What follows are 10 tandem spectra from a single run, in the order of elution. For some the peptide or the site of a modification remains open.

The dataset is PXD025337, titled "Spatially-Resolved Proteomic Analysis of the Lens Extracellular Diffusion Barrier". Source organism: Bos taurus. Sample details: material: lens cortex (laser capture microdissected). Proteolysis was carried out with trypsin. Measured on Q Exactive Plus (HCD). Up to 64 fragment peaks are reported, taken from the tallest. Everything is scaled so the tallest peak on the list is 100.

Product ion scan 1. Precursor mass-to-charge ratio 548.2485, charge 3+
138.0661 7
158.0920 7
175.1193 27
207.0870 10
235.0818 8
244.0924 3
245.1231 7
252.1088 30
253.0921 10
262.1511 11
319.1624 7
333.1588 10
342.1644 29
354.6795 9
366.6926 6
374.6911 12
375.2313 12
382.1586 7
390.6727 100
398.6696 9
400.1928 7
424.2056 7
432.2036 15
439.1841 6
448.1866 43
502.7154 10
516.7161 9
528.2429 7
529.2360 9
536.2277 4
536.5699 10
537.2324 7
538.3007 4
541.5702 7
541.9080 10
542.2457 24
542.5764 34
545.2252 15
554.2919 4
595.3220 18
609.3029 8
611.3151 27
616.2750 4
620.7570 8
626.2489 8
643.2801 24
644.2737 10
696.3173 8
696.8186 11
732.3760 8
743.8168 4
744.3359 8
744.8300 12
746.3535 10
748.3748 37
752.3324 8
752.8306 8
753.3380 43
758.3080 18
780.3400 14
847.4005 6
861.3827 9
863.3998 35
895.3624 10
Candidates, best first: none found

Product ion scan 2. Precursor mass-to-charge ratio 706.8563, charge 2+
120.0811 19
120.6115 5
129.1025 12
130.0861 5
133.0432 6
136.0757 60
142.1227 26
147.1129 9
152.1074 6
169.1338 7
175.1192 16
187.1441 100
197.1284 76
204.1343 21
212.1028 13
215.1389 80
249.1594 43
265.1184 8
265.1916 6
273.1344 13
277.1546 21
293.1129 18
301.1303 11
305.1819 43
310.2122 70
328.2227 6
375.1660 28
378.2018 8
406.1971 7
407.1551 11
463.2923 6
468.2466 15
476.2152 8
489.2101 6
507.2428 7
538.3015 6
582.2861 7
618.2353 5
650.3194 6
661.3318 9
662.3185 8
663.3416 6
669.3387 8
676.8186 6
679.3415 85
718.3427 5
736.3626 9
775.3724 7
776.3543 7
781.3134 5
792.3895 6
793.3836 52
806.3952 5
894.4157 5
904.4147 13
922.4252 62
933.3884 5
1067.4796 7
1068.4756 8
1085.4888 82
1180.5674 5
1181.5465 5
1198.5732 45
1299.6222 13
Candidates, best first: unassigned

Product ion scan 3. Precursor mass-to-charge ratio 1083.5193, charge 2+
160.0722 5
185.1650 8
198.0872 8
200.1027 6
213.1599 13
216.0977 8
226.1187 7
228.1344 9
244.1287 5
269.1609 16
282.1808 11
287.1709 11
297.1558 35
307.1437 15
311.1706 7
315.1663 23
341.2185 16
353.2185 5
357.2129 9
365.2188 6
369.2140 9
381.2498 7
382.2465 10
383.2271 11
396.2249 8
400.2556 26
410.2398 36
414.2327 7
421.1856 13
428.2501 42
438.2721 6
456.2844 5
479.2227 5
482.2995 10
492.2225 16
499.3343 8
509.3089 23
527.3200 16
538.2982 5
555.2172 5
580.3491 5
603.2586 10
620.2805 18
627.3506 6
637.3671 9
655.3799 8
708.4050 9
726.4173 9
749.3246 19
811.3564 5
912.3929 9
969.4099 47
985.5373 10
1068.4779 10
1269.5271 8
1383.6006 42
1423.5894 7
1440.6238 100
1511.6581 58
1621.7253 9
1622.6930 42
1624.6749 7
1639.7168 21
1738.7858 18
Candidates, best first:
#1 AGSVLVQAGPW[+31.9898]VGYEQANC[+57.0215]K 0.90
PTMs: dioxidation on W11 and carbamidomethylation on C19 | Theoretical neutral mass: 2165.0212 Da | Explained intensity: 81%
Matched peaks: {"185.1650": "internal VL-28", "198.0872": "b3-18", "200.1027": "internal QA", "213.1599": "internal VL", "216.0977": "b3", "226.1187": "internal AGP", "228.1344": "internal VQ", "244.1287": "internal GSV", "287.1709": "a4", "297.1558": "b4-18", "307.1437": "y2", "315.1663": "b4", "341.2185": "internal LVQ", "357.2129": "internal GSVL", "400.2556": "a5", "410.2398": "b5-18", "421.1856": "y3", "428.2501": "b5", "492.2225": "y4", "509.3089": "b6-18", "527.3200": "b6", "603.2586": "y5-17", "620.2805": "y5", "637.3671": "b7-18", "655.3799": "b7", "708.4050": "b8-18", "726.4173": "b8", "749.3246": "y6", "811.3564": "y14-18(2+)", "912.3929": "y7", "969.4099": "y8", "1068.4779": "y9", "1269.5271": "y10-17", "1383.6006": "y11", "1423.5894": "y12-17", "1440.6238": "y12", "1511.6581": "y13", "1622.6930": "y14-17", "1639.7168": "y14", "1738.7858": "y15"}

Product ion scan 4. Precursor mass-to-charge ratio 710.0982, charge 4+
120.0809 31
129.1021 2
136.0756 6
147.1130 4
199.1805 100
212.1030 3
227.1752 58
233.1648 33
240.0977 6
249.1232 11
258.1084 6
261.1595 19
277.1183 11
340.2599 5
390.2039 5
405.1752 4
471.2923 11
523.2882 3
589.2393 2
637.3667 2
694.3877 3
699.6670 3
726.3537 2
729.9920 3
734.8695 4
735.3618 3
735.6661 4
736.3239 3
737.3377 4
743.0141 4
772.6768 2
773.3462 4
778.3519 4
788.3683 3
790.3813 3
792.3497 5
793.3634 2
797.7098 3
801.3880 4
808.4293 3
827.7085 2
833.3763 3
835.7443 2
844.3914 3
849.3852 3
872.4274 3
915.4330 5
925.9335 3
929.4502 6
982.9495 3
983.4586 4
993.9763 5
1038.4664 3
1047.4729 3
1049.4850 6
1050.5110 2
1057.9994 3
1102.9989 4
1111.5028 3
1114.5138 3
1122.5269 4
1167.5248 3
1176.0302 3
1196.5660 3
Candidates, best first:
#1 IIIFEQENFQGHSHELNGP[+15.9949]C[+57.0215]PNLK 0.70
Matched peaks: {"120.0809": "Imm-F", "129.1021": "y1-18", "147.1130": "y1", "199.1805": "a2", "212.1030": "internal PN", "227.1752": "b2", "233.1648": "internal IF-28", "240.0977": "internal EQ-18", "249.1232": "internal FE-28", "258.1084": "internal EQ", "261.1595": "internal IF", "277.1183": "internal FE", "340.2599": "b3", "390.2039": "internal IFE", "405.1752": "internal FEQ", "471.2923": "y4", "788.3683": "y14(2+)", "801.3880": "y7", "833.3763": "y21(3+)", "915.4330": "y8", "925.9335": "y16(2+)", "982.9495": "y17(2+)", "983.4586": "y17(2+) isotope", "1038.4664": "y18-18(2+)", "1047.4729": "y18(2+)", "1102.9989": "y19-17(2+)", "1111.5028": "y19(2+)", "1167.5248": "y20-17(2+)", "1176.0302": "y20(2+)"}

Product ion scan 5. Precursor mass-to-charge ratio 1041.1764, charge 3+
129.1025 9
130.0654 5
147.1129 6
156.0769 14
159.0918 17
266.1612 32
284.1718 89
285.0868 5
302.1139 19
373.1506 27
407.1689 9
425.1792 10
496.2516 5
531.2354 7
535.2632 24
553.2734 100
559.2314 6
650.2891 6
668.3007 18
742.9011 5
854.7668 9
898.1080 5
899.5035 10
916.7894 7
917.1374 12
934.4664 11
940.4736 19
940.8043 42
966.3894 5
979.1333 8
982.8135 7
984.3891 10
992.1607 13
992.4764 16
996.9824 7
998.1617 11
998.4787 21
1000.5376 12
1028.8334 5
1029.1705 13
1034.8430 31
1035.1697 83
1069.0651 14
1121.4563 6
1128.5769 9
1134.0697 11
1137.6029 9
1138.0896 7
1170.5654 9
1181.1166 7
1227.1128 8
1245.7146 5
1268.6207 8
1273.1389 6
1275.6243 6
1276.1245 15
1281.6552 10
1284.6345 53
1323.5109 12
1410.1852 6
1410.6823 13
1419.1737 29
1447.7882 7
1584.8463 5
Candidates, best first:
#1 WDAWSNSHHSDSLLSLRPLHIDGPDHK with an M+1 precursor 0.99
PTMs: none | Theoretical neutral mass: 3119.4962 Da | Explained intensity: 80%
Matched peaks: {"129.1025": "y1-18", "147.1129": "y1", "159.0918": "Imm-W", "266.1612": "y2-18", "284.1718": "y2", "302.1139": "b2", "373.1506": "b3", "407.1689": "internal GPDH", "496.2516": "y4", "531.2354": "a4", "535.2632": "y5-18", "553.2734": "y5", "559.2314": "b4", "650.2891": "y6-18", "668.3007": "y6", "742.9011": "y13(2+)", "899.5035": "y16(2+)", "916.7894": "y24(3+)", "940.4736": "y25(3+)", "940.8043": "y25(3+) isotope", "966.3894": "b8-18", "984.3891": "b8", "996.9824": "b17(2+)", "1000.5376": "y18(2+)", "1034.8430": "prec-18(3+)", "1035.1697": "prec-17(3+)", "1069.0651": "y19(2+)", "1121.4563": "b9", "1128.5769": "y10", "1137.6029": "y20(2+)", "1170.5654": "b20(2+)", "1181.1166": "y21(2+)", "1227.1128": "b21(2+)", "1273.1389": "y23-17(2+)", "1275.6243": "b22-18(2+)", "1276.1245": "b22-17(2+)", "1281.6552": "y23(2+)", "1284.6345": "b22(2+)", "1323.5109": "b11", "1410.1852": "y25(2+)", "1410.6823": "b25-17(2+)", "1419.1737": "b25(2+)"}

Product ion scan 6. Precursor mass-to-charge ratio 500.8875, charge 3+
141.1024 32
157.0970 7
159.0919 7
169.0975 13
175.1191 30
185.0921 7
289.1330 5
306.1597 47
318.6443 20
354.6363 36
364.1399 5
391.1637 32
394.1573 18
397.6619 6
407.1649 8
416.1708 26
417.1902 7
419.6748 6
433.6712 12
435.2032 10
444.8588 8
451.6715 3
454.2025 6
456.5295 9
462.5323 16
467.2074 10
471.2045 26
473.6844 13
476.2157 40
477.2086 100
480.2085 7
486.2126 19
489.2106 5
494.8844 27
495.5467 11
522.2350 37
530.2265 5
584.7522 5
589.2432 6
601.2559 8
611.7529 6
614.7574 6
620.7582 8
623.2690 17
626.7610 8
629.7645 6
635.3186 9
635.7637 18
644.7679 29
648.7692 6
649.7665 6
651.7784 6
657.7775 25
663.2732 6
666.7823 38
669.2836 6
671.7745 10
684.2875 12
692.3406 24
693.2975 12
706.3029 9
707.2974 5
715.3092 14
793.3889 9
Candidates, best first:
#1 APSWIDTGLSEMR + a calcium ion in place of two protons (+37.947 Da) (site open) 0.90
Matched peaks: {"141.1024": "a2", "159.0919": "Imm-W", "169.0975": "b2", "175.1191": "y1", "289.1330": "y2-17", "306.1597": "y2", "417.1902": "y3-18", "435.2032": "y3", "444.8588": "y11(3+)", "473.6844": "y8(2+)", "477.2086": "y12(3+)", "494.8844": "prec-18(3+)", "522.2350": "y4", "530.2265": "y9(2+)", "614.7574": "y10-17(2+)", "623.2690": "y10(2+)", "635.3186": "y5", "657.7775": "y11-18(2+)", "666.7823": "y11(2+)", "692.3406": "y6", "706.3029": "y12-18(2+)", "715.3092": "y12(2+)", "793.3889": "y7"}

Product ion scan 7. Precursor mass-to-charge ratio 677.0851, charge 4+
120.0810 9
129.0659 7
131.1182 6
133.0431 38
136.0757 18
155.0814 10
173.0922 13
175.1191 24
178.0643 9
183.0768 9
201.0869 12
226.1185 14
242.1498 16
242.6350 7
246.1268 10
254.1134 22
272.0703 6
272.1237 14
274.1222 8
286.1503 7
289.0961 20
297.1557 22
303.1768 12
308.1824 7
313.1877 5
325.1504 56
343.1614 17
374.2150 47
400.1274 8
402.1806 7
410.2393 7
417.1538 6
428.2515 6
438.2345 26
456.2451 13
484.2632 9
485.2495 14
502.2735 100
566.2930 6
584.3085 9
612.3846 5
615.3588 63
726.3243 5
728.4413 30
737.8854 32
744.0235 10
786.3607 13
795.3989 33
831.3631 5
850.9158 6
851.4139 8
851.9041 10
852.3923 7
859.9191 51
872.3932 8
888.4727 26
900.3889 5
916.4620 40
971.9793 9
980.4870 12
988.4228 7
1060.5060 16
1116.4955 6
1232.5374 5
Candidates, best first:
#1 EAAALQC[+57.0215]QLEDGREMIC[+57.0215]LLQAQR with an M+2 precursor 0.99
PTMs: carbamidomethylation on C7 and carbamidomethylation on C17 | Theoretical neutral mass: 2702.2938 Da | Explained intensity: 83%
Matched peaks: {"133.0431": "Imm-C(cam)", "173.0922": "a2", "175.1191": "y1", "183.0768": "b2-18", "201.0869": "b2", "242.1498": "internal LQ", "246.1268": "internal IC[+57.0215]-28", "254.1134": "b3-18", "272.1237": "b3", "274.1222": "internal IC[+57.0215]", "286.1503": "y2-17", "289.0961": "internal QC[+57.0215]", "303.1768": "y2", "308.1824": "y5(2+)", "313.1877": "internal ALQ", "325.1504": "b4-18", "343.1614": "b4", "374.2150": "y3", "402.1806": "internal LQC[+57.0215]", "417.1538": "internal QC[+57.0215]Q", "428.2515": "a5", "438.2345": "b5-18", "456.2451": "b5", "484.2632": "y4-18", "485.2495": "y4-17", "502.2735": "y4", "566.2930": "b6-18", "584.3085": "b6", "615.3588": "y5", "726.3243": "b7-18", "728.4413": "y6", "737.8854": "y12(2+)", "786.3607": "b14(2+)", "795.3989": "y13(2+)", "850.9158": "y14-18(2+)", "851.4139": "y14-17(2+)", "859.9191": "y14(2+)", "872.3932": "b8", "888.4727": "y7", "916.4620": "y15(2+)", "971.9793": "y16-17(2+)", "980.4870": "y16(2+)", "1060.5060": "y17(2+)"}

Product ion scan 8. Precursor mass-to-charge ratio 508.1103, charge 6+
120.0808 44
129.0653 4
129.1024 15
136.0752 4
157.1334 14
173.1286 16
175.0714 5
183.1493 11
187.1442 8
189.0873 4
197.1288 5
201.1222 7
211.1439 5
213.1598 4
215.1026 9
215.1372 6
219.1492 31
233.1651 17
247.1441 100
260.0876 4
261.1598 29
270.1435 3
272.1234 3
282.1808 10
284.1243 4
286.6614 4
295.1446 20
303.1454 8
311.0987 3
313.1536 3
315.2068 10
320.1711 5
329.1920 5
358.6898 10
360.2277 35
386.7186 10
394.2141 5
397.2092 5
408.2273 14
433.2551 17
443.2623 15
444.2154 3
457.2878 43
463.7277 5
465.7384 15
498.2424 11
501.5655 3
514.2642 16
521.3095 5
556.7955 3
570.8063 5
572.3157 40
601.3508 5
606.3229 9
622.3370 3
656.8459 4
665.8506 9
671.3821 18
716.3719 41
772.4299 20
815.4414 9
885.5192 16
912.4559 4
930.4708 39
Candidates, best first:
#1 YRIPADVDPLAITSSLSSDGVLTVN[+0.9840]GPRK with an M+1 precursor 0.90
PTMs: deamidation on N25 | Theoretical neutral mass: 3041.6033 Da | Explained intensity: 59%
Matched peaks: {"129.1024": "y1-18", "136.0752": "Imm-Y", "173.1286": "internal SL-28", "175.0714": "internal SS", "183.1493": "internal IP-28", "187.1442": "internal IT-28", "189.0873": "internal TS", "197.1288": "internal IT-18", "201.1222": "internal SL", "211.1439": "internal IP", "213.1598": "internal VL", "215.1026": "internal DV", "215.1372": "internal IT", "260.0876": "internal SDG", "272.1234": "internal DGV", "282.1808": "internal IPA", "284.1243": "internal PAD", "286.6614": "y5(2+)", "303.1454": "b2-17", "320.1711": "b2", "358.6898": "b6(2+)", "386.7186": "y7(2+)", "397.2092": "internal IPAD", "408.2273": "b7(2+)", "433.2551": "b3", "443.2623": "y8(2+)", "457.2878": "y4", "465.7384": "b8(2+)", "514.2642": "b9(2+)", "521.3095": "y10(2+)", "570.8063": "b10(2+)", "572.3157": "y5", "601.3508": "b5", "606.3229": "b11(2+)", "622.3370": "y12(2+)", "656.8459": "y13-18(2+)", "665.8506": "y13(2+)", "671.3821": "y6", "716.3719": "b6", "772.4299": "y7", "815.4414": "b7", "885.5192": "y8", "912.4559": "b8-18", "930.4708": "b8"}

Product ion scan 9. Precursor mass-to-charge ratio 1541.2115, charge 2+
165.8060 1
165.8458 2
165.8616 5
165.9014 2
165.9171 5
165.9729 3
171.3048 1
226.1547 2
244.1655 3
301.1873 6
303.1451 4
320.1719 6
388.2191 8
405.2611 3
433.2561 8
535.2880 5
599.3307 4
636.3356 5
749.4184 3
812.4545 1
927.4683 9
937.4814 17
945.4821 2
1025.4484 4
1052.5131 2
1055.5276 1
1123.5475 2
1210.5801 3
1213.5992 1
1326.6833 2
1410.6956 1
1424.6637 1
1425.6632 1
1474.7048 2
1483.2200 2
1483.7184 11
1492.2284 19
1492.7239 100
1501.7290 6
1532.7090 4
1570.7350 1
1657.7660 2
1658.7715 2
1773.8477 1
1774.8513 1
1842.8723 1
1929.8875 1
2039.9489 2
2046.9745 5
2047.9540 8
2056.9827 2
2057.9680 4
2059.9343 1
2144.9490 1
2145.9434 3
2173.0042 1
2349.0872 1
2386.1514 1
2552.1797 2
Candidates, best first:
#1 YRLPS[+79.9663]NVDQSALSC[+57.0215]SLSADGMLTFSGPK 0.98
PTMs: phosphorylation on S5 and carbamidomethylation on C14 | Theoretical neutral mass: 3080.3984 Da | Explained intensity: 47%
Matched peaks: {"226.1547": "y2-18", "244.1655": "y2", "301.1873": "y3", "303.1451": "b2-17", "320.1719": "b2", "388.2191": "y4", "405.2611": "a3", "433.2561": "b3", "535.2880": "y5", "599.3307": "b5-98", "636.3356": "y6", "749.4184": "y7", "927.4683": "b8-98", "937.4814": "y9", "1025.4484": "b8", "1052.5131": "y10", "1055.5276": "b9-98", "1123.5475": "y11", "1210.5801": "y12", "1213.5992": "b11-98", "1326.6833": "b12-98", "1410.6956": "y14", "1424.6637": "b12", "1425.6632": "b12 isotope", "1492.2284": "prec-98(2+)", "1532.7090": "prec-17(2+)", "1570.7350": "y15", "1657.7660": "y16", "1658.7715": "y16 isotope", "1773.8477": "b16-98", "1774.8513": "b16-98 isotope", "2039.9489": "y20-17", "2046.9745": "b19-98", "2056.9827": "y20", "2144.9490": "b19", "2145.9434": "b19 isotope"}

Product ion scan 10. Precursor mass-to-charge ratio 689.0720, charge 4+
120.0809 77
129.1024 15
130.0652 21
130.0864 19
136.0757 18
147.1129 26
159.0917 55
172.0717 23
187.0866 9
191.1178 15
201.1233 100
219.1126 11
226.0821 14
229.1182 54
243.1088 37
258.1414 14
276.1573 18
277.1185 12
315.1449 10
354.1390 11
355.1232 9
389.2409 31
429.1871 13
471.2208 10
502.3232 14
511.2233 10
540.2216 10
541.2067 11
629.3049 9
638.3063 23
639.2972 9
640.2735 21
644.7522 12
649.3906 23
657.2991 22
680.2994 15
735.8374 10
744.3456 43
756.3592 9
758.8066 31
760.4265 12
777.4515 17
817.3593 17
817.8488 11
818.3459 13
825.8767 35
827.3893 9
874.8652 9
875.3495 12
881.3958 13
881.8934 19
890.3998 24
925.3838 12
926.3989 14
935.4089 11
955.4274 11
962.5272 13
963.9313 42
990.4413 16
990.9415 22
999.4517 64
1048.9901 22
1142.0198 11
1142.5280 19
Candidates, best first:
#1 VENGAWVAFEYPDFQGQQFILEK with a potassium ion in place of a proton (+37.956 Da); the site is not settled 0.90
Matched peaks: {"120.0809": "Imm-F", "129.1024": "y1-18", "130.0864": "y1-17", "136.0757": "Imm-Y", "147.1129": "y1", "159.0917": "Imm-W", "172.0717": "internal NG", "191.1178": "internal AF-28", "201.1233": "a2", "219.1126": "internal AF", "229.1182": "b2", "243.1088": "internal NGA", "258.1414": "y2-18", "276.1573": "y2", "277.1185": "internal FE", "315.1449": "internal GAW", "389.2409": "y3", "429.1871": "internal NGAW", "471.2208": "b5", "502.3232": "y4", "629.3049": "a6", "639.2972": "b6-18", "640.2735": "b6-17", "649.3906": "y5", "657.2991": "b6", "735.8374": "y12-17(2+)", "744.3456": "y12(2+)", "756.3592": "b7", "760.4265": "y6-17", "777.4515": "y6", "817.3593": "y13-17(2+)", "825.8767": "y13(2+)", "827.3893": "b8", "881.3958": "y14-18(2+)", "881.8934": "y14-17(2+)", "890.3998": "y14(2+)", "955.4274": "y15-17(2+)", "962.5272": "y8", "963.9313": "y15(2+)", "990.4413": "y16-18(2+)", "990.9415": "y16-17(2+)", "999.4517": "y16(2+)", "1048.9901": "y17(2+)", "1142.0198": "y18(2+)", "1142.5280": "y18(2+) isotope"}